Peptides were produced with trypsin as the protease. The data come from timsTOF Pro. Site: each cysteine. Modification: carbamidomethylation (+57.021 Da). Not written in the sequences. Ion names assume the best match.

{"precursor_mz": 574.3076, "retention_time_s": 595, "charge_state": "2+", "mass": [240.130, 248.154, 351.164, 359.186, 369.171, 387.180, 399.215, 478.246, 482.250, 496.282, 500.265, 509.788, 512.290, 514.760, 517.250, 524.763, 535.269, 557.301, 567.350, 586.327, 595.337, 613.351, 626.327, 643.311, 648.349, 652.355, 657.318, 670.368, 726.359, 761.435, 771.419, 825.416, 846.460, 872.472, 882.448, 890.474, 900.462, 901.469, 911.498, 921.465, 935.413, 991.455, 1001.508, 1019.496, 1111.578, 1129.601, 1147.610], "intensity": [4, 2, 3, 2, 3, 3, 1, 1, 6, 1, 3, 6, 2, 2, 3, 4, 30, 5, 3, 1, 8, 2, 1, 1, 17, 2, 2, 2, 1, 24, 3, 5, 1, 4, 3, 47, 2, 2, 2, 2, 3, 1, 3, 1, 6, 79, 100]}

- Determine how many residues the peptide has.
  Peptide length = 10 residues.

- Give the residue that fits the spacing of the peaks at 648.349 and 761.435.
  Observed difference: 113.086. Matching residue: leucine or isoleucine (L/I). Residue mass: 113.084.

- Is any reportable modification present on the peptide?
  No reportable modification.

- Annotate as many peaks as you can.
  248.154 is y2 +TK, 478.246 is y4 +TE, 535.269 is y5 +G, 648.349 is y6 +L, 761.435 is y7 +L, 890.474 is y8 +E, 509.788 is y9++ +K, 387.180 is b3 +EKE, 500.265 is b4 +L, 613.351 is b5 +L, 670.368 is b6 +G, 771.419 is b7 +T, 900.462 is b8 +E, 1001.508 is b9 +T, 517.250 is y5-H2O, 872.472 is y8-H2O, 240.130 is b2-H2O, 369.171 is b3-H2O, 482.250 is b4-H2O, 595.337 is b5-H2O, 652.355 is b6-H2O, 882.448 is b8-H2O, 359.186 is a3, 1147.610 is precursor

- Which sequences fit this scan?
  EKELLGTETK
Confidence: confident, 99%

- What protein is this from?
  NADH dehydrogenase [ubiquinone] 1 alpha subcomplex subunit 13 (PDIGIT_LOCUS12244, A0A9W4UQ62), residues 89 to 98.

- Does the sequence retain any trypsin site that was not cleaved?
  Missed cleavages: 1; C-terminal to K2.

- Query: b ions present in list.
  b3, b4, b5, b6, b7, b8 and b9.

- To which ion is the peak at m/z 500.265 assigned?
  At m/z 500.265 the ion is b4, which denotes the first 4 residues (EKEL), charge 1+.